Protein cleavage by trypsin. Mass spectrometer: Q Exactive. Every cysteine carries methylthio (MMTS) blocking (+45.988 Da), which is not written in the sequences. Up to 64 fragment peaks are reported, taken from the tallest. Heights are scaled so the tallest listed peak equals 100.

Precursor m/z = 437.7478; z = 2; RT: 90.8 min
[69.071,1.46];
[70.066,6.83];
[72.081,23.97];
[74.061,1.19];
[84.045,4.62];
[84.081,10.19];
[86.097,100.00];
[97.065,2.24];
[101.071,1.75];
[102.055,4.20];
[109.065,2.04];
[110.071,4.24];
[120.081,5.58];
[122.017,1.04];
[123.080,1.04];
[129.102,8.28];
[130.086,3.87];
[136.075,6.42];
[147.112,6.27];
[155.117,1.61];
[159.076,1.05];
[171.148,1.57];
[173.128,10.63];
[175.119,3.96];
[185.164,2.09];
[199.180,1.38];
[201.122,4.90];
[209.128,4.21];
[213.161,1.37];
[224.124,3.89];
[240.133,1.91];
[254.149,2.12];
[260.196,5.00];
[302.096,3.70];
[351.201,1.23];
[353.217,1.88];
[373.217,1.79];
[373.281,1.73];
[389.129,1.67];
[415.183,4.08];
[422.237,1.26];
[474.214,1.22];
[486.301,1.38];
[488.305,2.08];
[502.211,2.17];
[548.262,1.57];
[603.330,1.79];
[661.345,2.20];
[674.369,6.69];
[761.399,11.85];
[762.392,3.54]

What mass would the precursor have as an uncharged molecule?
By the relation M = (m/z − 1.00728) × 2, M is 873.481 Da.

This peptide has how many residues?
It has 8 residues.

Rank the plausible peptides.
LSADDLLK
ID confidence: firm
Runners-up: none found

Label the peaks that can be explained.
- Imm-K-17, 84.081
- Imm-L/I, 86.097
- y1-18, 129.102
- y1-17, 130.086
- y1, 147.112
- internal-SA, 159.076
- a2, 173.128
- b2, 201.122
- b3-18, 254.149
- y2, 260.196
- internal-ADD, 302.096
- y3, 373.281
- internal-SADD, 389.129
- internal-ADDL, 415.183
- a5, 474.214
- y4, 488.305
- b5, 502.211
- y5, 603.330
- y6, 674.369
- y7, 761.399

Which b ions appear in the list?
b2 and b5.